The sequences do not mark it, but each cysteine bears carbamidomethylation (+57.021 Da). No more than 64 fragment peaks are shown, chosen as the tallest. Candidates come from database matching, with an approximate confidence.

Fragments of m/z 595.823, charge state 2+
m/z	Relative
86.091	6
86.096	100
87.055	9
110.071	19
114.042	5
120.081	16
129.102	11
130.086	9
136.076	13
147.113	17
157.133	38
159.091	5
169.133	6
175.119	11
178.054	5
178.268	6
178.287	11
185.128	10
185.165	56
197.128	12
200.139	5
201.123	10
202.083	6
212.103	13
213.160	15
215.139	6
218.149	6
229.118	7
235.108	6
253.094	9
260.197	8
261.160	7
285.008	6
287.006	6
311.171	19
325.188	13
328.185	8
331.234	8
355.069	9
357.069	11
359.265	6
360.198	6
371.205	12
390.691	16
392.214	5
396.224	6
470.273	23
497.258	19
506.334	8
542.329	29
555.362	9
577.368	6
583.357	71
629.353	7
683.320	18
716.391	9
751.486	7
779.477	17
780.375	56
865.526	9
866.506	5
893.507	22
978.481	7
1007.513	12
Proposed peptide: IVDFSSPNIAK
Certainty: confident, 99%
Modifications: none
Molecular formula: C54H87N13O17
Calculated monoisotopic mass: 1189.6343 Da
Species: Homo sapiens
Order not shown by the fragments: I1-V2, P7-N8
Fragment matches: 86.096 [Imm-L/I] | 87.055 [Imm-N] | 120.081 [Imm-F] | 129.102 [y1-H2O] | 130.086 [y1-NH3] | 147.113 [y1] | 185.165 [a2] | 200.139 [y2-H2O] | 201.123 [y2-NH3] | 213.160 [b2] | 218.149 [y2] | 325.188 [PNI internal] | 328.185 [b3] | 331.234 [y3] | 396.224 [PNIA internal] | 542.329 [y5] | 629.353 [y6] | 716.391 [y7] | 978.481 [y9]

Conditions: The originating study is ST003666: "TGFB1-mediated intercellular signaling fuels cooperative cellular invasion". The sample was sourced from Homo sapiens. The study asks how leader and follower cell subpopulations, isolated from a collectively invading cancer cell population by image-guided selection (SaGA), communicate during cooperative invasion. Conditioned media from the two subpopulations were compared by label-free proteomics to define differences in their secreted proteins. Conditions of this sample: material: conditioned medium; strain: leader subpopulation. The proteins had been digested by trypsin. MS2 spectra: HCD, acquired on Thermo Orbitrap Fusion Lumos Tribrid.